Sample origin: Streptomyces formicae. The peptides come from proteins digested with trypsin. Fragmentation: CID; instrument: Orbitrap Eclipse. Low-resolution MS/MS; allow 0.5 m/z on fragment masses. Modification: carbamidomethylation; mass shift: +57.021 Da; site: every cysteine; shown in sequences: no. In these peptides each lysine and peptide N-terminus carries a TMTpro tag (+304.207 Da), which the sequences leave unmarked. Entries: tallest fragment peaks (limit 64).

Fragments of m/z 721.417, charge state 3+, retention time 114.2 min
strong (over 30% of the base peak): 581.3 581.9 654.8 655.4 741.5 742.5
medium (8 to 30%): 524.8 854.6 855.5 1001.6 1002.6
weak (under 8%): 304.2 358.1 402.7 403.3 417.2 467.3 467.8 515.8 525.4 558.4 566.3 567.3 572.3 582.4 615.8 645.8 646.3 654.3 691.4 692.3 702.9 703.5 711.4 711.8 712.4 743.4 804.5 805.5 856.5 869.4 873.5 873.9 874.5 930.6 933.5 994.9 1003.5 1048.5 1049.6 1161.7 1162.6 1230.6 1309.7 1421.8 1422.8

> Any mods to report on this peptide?
No modification to report.

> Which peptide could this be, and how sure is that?
ATTLLEDLFLPNLLER
Confidence: 99%

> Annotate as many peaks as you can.
741.5 is y_6 | 854.6 is y_7 | 1001.6 is y_8 | 691.4 is b_4 | 804.5 is b_5 | 467.3 is b_6^2 | 1048.5 is b_7 | 524.8 is b_7^2 | 1161.7 is b_8 | 581.3 is b_8^2 | 654.8 is b_9^2 | 1421.8 is b_10 | 711.4 is b_10^2 | 692.3 is b_4 isotope | 805.5 is b_5 isotope | 1049.6 is b_7 isotope